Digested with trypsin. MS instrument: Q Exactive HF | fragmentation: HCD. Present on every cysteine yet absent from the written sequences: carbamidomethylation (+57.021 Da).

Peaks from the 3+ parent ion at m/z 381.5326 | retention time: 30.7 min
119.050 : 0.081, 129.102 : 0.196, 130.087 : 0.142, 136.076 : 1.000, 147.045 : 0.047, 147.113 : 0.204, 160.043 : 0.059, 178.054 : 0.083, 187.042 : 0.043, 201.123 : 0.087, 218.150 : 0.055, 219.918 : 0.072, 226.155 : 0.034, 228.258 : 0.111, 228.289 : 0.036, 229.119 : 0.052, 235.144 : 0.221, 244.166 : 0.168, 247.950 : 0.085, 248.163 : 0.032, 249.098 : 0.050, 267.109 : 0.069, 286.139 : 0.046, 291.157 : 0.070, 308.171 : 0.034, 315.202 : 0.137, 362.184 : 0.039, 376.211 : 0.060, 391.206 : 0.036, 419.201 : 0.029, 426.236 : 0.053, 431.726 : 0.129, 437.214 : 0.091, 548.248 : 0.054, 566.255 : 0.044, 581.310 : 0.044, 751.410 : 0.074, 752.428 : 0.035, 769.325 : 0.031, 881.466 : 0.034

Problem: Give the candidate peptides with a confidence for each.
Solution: {"YVEGIHEPAK": "99%"}

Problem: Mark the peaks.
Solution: 147.113 is y1; 218.150 is y2; 315.202 is y3; 581.310 is y5; 291.157 is y5++; 751.410 is y7; 376.211 is y7++; 129.102 is y1-H2O; 130.087 is y1-NH3; 201.123 is y2-NH3; 426.236 is y4-H2O; 431.726 is y8-H2O++; 235.144 is a2; 229.119 is int. VE; 249.098 is int. HE-H2O; 267.109 is int. HE; 286.139 is int. VEG; 308.171 is int. GIH; 437.214 is int. EGIH; 136.076 is immonium Y

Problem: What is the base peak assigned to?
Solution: m/z 136.076 is assigned as immonium Y, that is, the immonium ion of tyrosine.

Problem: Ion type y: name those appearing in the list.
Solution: y1, y2, y3, y5 and y7.